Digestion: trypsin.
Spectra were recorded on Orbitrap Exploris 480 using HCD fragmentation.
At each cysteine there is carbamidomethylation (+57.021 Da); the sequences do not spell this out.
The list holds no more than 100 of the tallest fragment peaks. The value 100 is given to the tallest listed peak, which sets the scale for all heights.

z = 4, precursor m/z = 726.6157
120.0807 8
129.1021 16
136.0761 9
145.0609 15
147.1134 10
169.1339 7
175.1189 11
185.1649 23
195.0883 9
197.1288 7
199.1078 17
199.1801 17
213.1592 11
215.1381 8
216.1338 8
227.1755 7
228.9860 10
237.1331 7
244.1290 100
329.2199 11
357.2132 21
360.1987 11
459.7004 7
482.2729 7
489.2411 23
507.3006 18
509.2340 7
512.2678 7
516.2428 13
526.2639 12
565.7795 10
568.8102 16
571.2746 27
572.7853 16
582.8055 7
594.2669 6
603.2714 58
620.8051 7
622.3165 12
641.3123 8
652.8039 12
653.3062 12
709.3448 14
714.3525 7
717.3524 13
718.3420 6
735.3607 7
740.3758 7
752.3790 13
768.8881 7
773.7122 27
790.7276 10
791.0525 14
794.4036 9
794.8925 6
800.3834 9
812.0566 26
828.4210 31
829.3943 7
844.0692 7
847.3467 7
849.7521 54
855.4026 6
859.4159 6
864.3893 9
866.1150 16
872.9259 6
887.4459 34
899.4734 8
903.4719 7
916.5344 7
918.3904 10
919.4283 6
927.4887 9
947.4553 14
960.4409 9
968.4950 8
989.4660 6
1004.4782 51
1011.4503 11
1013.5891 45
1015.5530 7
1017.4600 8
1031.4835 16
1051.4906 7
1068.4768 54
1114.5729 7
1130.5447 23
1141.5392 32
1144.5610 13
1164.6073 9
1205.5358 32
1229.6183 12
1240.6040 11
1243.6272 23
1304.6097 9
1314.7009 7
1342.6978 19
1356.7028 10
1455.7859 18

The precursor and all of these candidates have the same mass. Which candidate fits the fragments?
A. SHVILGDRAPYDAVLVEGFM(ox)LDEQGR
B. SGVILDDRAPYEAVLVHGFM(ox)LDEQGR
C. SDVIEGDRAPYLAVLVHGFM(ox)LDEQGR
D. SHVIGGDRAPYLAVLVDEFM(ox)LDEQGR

Answer: B
b and y ions that find a matching peak: 7 for A, 22 for B, 13 for C and 6 for D.

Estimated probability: 99%
Peak labels:
* 244.1290 = b3
* 603.2714 = y10^2
* 849.7521 = y22^3
* 1068.4768 = y9
* 1004.4782 = y9-CH4SO
* 887.4459 = y23^3
* 1141.5392 = y10-CH4SO
* 1205.5358 = y10
* 571.2746 = y10-CH4SO^2
* 773.7122 = y20^3
* 812.0566 = y21^3
* 489.2411 = y4
* 357.2132 = b4
* 145.0609 = b2
* 947.4553 = y8-CH4SO
* 709.3448 = y12^2
* 717.3524 = y6
* 652.8039 = y11^2
* 653.3062 = y11^2 iso1
* 329.2199 = a4
* 1011.4503 = y8
* 360.1987 = y3
* 1240.6040 = y11-CH4SO
* 175.1189 = y1
* 136.0761 = immonium Y
* 927.4887 = b9
* 1304.6097 = y11
* 794.4036 = y14^2
* 864.3893 = y7
* 216.1338 = a3
* 120.0807 = immonium F
* 735.3607 = y19^3
* 620.8051 = y11-CH4SO^2
* 594.2669 = y10-H2O^2